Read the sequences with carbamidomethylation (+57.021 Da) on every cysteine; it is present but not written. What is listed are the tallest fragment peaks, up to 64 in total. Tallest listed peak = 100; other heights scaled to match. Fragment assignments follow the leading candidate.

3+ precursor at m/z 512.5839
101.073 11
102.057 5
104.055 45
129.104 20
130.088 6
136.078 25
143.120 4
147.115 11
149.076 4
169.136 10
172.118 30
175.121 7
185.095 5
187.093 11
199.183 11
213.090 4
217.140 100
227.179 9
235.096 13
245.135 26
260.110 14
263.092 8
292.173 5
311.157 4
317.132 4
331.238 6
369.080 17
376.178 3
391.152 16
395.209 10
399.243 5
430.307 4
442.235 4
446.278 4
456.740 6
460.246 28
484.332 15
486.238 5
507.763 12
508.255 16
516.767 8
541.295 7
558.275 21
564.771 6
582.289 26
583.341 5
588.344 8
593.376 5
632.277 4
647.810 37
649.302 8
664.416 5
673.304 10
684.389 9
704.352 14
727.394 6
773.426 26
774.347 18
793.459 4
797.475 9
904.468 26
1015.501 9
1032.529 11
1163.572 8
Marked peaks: y1 (175.121), y3 (395.209), y4 (558.275), y5 (673.304), y6 (774.347), b4 (486.238), b5 (649.302), b5-NH3 (632.277), imm(Q) (101.073), imm(Y) (136.078)
Putative peptide: DKQNYLTDYGYR
Posterior probability: 0.90
Other contenders: -
Chemical formula: C68H98N18O23
Theoretical neutral mass: 1534.7052 Da
Mass error: +16.0 ppm
Explained intensity: 14%
Protein's organism: Carnobacterium maltaromaticum
Measured neutral mass: 1534.730 Da
Residues whose order the peaks leave open: D1-N4, G10-Y11

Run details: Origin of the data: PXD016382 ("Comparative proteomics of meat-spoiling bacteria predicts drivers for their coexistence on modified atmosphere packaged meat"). The sample: material: bacterial cells; medium: meat simulation medium; time: exponential growth phase. The peptides come from proteins digested with trypsin. Tandem mass spectra were obtained on Q Exactive HF-X by means of HCD fragmentation.